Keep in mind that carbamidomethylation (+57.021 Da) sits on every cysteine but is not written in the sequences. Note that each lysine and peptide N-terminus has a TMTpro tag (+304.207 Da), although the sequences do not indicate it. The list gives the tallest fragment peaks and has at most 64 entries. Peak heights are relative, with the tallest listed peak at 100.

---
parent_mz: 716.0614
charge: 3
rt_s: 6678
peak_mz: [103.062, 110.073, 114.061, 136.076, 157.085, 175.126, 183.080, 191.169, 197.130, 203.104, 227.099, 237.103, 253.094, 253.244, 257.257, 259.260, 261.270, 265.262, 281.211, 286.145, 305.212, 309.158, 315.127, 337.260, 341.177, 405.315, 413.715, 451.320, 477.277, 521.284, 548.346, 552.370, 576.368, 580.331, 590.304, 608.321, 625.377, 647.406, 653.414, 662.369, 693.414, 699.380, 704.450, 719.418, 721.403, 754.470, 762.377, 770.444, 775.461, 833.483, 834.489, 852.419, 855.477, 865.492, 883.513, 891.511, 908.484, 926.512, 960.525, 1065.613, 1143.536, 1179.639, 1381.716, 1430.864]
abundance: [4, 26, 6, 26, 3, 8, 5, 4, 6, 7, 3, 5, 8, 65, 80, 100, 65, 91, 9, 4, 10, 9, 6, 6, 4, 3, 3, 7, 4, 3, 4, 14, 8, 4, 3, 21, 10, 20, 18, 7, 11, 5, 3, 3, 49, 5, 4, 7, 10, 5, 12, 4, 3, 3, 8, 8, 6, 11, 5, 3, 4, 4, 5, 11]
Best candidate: ESSLLGSELGDTTTK (99%)
Modifications: only the fixed ones
Calculated mass: 2145.1662 Da
Share of listed intensity explained: 20%
Backbone bonds with an ion: 10 of 14
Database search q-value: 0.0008
Order not shown by the fragments: E1-S2, S7-L9, G10-D11
Peaks accounted for: 305.212 is cleaved tag, 451.320 is y1+, 521.284 is b2+, 552.370 is y2+, 580.331 is a3+, 608.321 is b3+, 653.414 is y3+, 693.414 is a4+, 721.403 is b4+, 754.470 is y4+, 834.489 is b5+, 891.511 is b6+, 926.512 is y6+, 960.525 is b7-H2O+

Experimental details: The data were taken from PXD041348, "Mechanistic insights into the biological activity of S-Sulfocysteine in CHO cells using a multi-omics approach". organism=Cricetulus griseus. Sample details: run type: fraction series; strain: CHO-K1 GS; material: cells; extract: tryptic peptides, high pH reversed-phase fraction; fraction: fraction 2. The digesting enzyme was trypsin. MS/MS acquired on timsTOF Pro.